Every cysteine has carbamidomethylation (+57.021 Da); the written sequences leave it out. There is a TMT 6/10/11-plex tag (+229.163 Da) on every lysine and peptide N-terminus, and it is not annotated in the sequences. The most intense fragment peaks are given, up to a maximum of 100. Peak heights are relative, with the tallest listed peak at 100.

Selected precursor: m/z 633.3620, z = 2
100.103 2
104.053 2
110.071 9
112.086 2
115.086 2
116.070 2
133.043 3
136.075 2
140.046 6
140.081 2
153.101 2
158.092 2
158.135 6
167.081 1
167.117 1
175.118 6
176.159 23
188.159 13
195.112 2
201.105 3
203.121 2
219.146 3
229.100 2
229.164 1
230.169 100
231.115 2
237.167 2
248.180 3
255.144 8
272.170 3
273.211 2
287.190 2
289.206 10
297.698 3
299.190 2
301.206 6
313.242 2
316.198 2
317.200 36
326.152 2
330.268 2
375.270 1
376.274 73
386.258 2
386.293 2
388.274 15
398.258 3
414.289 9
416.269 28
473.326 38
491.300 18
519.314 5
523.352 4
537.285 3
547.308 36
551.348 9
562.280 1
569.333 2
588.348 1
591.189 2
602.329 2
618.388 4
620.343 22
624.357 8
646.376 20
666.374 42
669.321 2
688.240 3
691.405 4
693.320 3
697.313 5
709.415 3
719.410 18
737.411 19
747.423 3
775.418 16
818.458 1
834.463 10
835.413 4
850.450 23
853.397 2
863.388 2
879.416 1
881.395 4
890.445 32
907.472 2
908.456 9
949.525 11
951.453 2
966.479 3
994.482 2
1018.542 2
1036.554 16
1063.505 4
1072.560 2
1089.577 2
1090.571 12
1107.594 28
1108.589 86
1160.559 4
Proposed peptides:
1. SVMVEDK: near certain, 99%
Mods: only the fixed ones
Chemical formula: C49[13C]8H98N10[15N]2O17S
Theoretical neutral mass: 1264.7103 Da
Precursor mass error: -0.6 ppm
Matched intensity: 50%
Bonds covered: 6 of 6
Source protein: Pyruvate carboxylase (NEMVEDRAFT_v1g159334, A7RIZ0)
Organism: Nematostella vectensis
Interpreted peaks: 376.274 y1, 491.300 y2, 620.343 y3, 719.410 y4, 850.450 y5, 949.525 y6, 317.200 b1, 416.269 b2, 547.308 b3, 646.376 b4, 775.418 b5, 890.445 b6, 602.329 y3-H2O, 398.258 b2-H2O, 289.206 a1, 388.274 a2, 519.314 a3, 747.423 a5, 624.357 parent-H2O(2+), 104.053 imm(M), 230.169 whole tag

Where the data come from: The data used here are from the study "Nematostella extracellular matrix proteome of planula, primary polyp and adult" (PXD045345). Sample from Nematostella vectensis. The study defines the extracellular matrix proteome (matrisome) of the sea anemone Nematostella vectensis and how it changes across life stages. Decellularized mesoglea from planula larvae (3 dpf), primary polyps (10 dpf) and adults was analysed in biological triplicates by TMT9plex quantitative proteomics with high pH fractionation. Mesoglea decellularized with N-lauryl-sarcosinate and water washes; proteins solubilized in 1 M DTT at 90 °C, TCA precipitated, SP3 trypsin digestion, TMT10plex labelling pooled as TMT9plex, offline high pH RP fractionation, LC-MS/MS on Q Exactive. Sample details: material: decellularized mesoglea (extracellular matrix). Proteins were proteolysed with trypsin. The mass spectrometer used for acquisition was Q Exactive.